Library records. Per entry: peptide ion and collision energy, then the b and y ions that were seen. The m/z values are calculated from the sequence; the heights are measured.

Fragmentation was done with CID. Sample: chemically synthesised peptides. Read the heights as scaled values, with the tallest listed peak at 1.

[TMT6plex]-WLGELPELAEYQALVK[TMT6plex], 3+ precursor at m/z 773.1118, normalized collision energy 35
376.276	0.769 (y1+)
416.250	0.011 (b1+)
475.344	0.703 (y2+)
529.334	0.011 (b2+)
540.319	0.044 (y7++)
575.837	0.011 (y8++)
586.355	0.011 (b3+)
588.428	0.308 (y3+)
659.465	0.187 (y4+)
715.398	0.033 (b4+)
745.427	0.044 (y11++)
787.524	0.077 (y5+)
828.482	0.154 (b5+)
866.490	1.000 (y13++)
895.001	0.011 (y14++)
950.587	0.033 (y6+)
951.543	0.011 (y15++)
1054.577	0.033 (b7+)
1079.630	0.022 (y7+)
1167.661	0.066 (b8+)
1238.698	0.055 (b9+)
1367.741	0.066 (b10+)
1530.804	0.022 (b11+)

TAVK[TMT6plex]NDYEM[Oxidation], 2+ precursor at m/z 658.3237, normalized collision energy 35
272.160	0.042 (b3+)
295.096	0.250 (y2+)
429.748	0.125 (b6++)
458.159	0.250 (y3+)
511.279	0.208 (b7++)
522.747	0.208 (y6++)
572.281	0.625 (y7++)
573.186	0.167 (y4+)
575.801	0.750 (b8++)
607.800	0.083 (y8++)
629.418	0.792 (b4+)
687.229	0.333 (y5+)
743.461	0.292 (b5+)
858.488	0.542 (b6+)
1021.552	1.000 (b7+)
1044.487	0.333 (y6+)
1143.555	0.042 (y7+)
1150.594	0.750 (b8+)

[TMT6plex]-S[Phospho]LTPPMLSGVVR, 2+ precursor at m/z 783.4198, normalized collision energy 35
397.169	0.080 (b1+)
430.277	0.030 (y4+)
478.273	0.020 (y9++)
510.253	0.010 (b2+)
517.309	0.050 (y5+)
611.300	0.040 (b3+)
630.393	0.040 (y6+)
708.353	0.020 (b4+)
761.434	0.240 (y7+)
858.487	0.040 (y8+)
936.446	0.020 (b6+)
955.539	1.000 (y9+)
1049.530	0.020 (b7+)
1056.587	0.180 (y10+)
1169.671	0.140 (y11+)
1292.652	0.040 (b10+)
1391.721	0.030 (b11+)

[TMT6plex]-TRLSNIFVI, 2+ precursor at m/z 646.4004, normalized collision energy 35
231.170	0.010 (y2+)
401.243	0.040 (b5++)
457.785	0.110 (b6++)
531.319	0.990 (b7++)
580.853	1.000 (b8++)
801.478	0.020 (b5+)
914.562	0.080 (b6+)
1061.630	0.150 (b7+)
1160.699	0.020 (b8+)

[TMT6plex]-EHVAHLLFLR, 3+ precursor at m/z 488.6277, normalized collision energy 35
175.119	0.040 (y1+)
248.639	0.050 (b2++)
288.203	0.030 (y2+)
298.174	0.150 (b3++)
331.223	0.010 (y5++)
333.692	0.150 (b4++)
359.213	0.070 (b1+)
399.753	0.880 (y6++)
402.222	1.000 (b5++)
435.271	0.460 (y3+)
458.764	0.360 (b6++)
496.272	0.320 (b2+)
515.306	0.190 (b7++)
548.355	0.770 (y4+)
553.335	0.050 (y9++)
588.840	0.150 (b8++)
595.340	0.290 (b3+)
645.382	0.040 (b9++)
661.440	0.660 (y5+)
666.377	0.660 (b4+)
798.498	0.220 (y6+)
803.436	0.020 (b5+)
869.536	0.080 (y7+)

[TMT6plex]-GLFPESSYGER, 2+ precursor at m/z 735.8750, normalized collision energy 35
287.192	0.150 (b1+)
361.183	0.020 (y3+)
400.276	0.410 (b2+)
524.246	0.060 (y4+)
536.241	0.010 (y9++)
547.344	0.710 (b3+)
611.278	0.050 (y5+)
644.397	0.010 (b4+)
698.310	0.540 (y6+)
773.440	0.400 (b5+)
827.353	0.040 (y7+)
860.472	0.120 (b6+)
924.406	1.000 (y8+)
947.504	0.130 (b7+)
1071.474	0.390 (y9+)
1110.567	0.120 (b8+)
1167.588	0.080 (b9+)
1184.558	0.110 (y10+)
1296.631	0.230 (b10+)

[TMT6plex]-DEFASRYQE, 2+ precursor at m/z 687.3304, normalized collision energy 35
276.119	0.030 (y2+)
345.197	0.758 (b1+)
439.182	0.061 (y3+)
450.714	0.030 (y7++)
468.243	0.818 (b6++)
474.240	0.636 (b2+)
549.775	0.364 (b7++)
595.283	0.091 (y4+)
613.804	0.909 (b8++)
621.308	0.606 (b3+)
692.345	0.364 (b4+)
753.353	0.303 (y6+)
779.377	0.273 (b5+)
900.421	1.000 (y7+)
935.478	0.091 (b6+)
1029.464	0.849 (y8+)
1098.542	0.030 (b7+)

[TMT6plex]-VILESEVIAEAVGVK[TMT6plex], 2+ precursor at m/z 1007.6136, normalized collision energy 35
329.239	0.200 (b1+)
376.276	0.510 (y1+)
442.323	0.360 (b2+)
451.779	0.020 (y7++)
475.344	0.090 (y2+)
532.366	0.470 (y3+)
555.407	0.340 (b3+)
557.855	0.040 (y9++)
631.434	0.260 (y4+)
665.893	0.020 (y11++)
684.449	0.590 (b4+)
702.471	0.500 (y5+)
730.414	0.050 (y12++)
771.481	0.270 (b5+)
786.956	0.060 (y13++)
831.514	0.580 (y6+)
843.498	0.020 (y14++)
900.524	1.000 (b6+)
902.551	0.790 (y7+)
1015.635	0.270 (y8+)
1112.676	0.540 (b8+)
1114.703	0.310 (y9+)
1183.714	0.460 (b9+)
1243.746	0.160 (y10+)
1312.756	0.300 (b10+)
1330.778	0.510 (y11+)
1383.793	0.240 (b11+)
1459.821	0.250 (y12+)
1482.862	0.210 (b12+)
1539.883	0.100 (b13+)
1572.905	0.190 (y13+)
1638.952	0.210 (b14+)
1685.989	0.180 (y14+)

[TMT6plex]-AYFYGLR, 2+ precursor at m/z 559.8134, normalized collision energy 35
175.119	0.300 (y1+)
288.203	0.020 (y2+)
301.207	0.240 (b1+)
328.182	0.110 (y5++)
345.224	0.060 (y3+)
464.271	0.240 (b2+)
508.288	0.090 (y4+)
611.339	0.510 (b3+)
655.356	0.170 (y5+)
774.402	0.410 (b4+)
818.420	0.400 (y6+)
831.424	1.000 (b5+)
944.508	0.640 (b6+)

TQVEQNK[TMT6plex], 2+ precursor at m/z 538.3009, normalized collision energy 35
230.114	0.730 (b2+)
329.182	0.390 (b3+)
374.214	0.020 (y4++)
376.276	0.380 (y1+)
423.748	0.210 (y5++)
458.225	0.330 (b4+)
487.777	0.020 (y6++)
490.319	0.590 (y2+)
586.283	0.200 (b5+)
618.377	0.620 (y3+)
700.326	0.150 (b6+)
747.420	0.850 (y4+)
846.488	1.000 (y5+)

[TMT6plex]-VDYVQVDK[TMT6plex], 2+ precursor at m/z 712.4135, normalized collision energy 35
329.239	0.160 (b1+)
376.276	1.000 (y1+)
444.266	0.830 (b2+)
490.784	0.010 (y6++)
491.303	0.210 (y2+)
590.371	0.200 (y3+)
607.329	0.460 (b3+)
706.397	0.010 (b4+)
718.430	0.110 (y4+)
817.498	0.220 (y5+)
834.456	0.310 (b5+)
933.524	0.180 (b6+)
980.561	0.640 (y6+)
1048.551	0.820 (b7+)
1095.588	0.290 (y7+)

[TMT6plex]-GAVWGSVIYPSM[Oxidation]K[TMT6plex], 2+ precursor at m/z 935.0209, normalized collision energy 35
287.192	0.040 (b1+)
358.229	0.140 (b2+)
376.276	0.070 (y1+)
457.297	0.310 (b3+)
523.311	0.020 (y2+)
610.343	0.010 (y3+)
643.377	0.950 (b4+)
700.398	0.120 (b5+)
706.876	0.010 (y10++)
707.396	0.530 (y4+)
787.430	0.310 (b6+)
870.459	0.290 (y5+)
886.498	0.380 (b7+)
983.543	0.220 (y6+)
999.582	0.690 (b8+)
1082.612	0.070 (y7+)
1162.646	1.000 (b9+)
1169.644	0.070 (y8+)
1226.665	0.180 (y9+)
1346.731	0.030 (b11+)
1412.745	0.160 (y10+)
1493.766	0.020 (b12+)
1511.813	0.040 (y11+)

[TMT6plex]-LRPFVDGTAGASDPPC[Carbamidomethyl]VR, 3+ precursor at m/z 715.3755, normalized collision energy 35
479.290	0.090 (b6++)
479.724	0.050 (y9++)
593.843	0.020 (b9++)
622.353	0.010 (b10++)
628.324	0.440 (y5+)
657.872	0.020 (b11++)
758.901	1.000 (b13++)
957.572	0.020 (b6+)
958.441	0.010 (y9+)
1187.547	0.020 (y12+)

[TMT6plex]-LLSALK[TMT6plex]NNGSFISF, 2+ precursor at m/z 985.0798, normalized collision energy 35
343.254	0.060 (b1+)
456.338	0.060 (b2+)
513.271	0.010 (y4+)
543.370	0.100 (b3+)
600.303	0.080 (y5+)
614.407	0.080 (b4+)
657.324	0.130 (y6+)
685.432	0.100 (b9++)
713.898	0.020 (y11++)
727.492	0.080 (b5+)
728.948	0.230 (b10++)
757.414	0.010 (y12++)
771.367	0.020 (y7+)
802.482	0.710 (b11++)
813.956	0.020 (y13++)
859.024	1.000 (b12++)
885.410	0.060 (y8+)
902.540	0.620 (b13++)
1084.749	0.090 (b6+)
1198.792	0.040 (b7+)
1242.668	0.080 (y9+)
1312.835	0.030 (b8+)
1355.752	0.050 (y10+)
1369.857	0.010 (b9+)
1426.789	0.030 (y11+)
1456.889	0.010 (b10+)
1513.821	0.060 (y12+)
1603.957	0.010 (b11+)
1626.905	0.060 (y13+)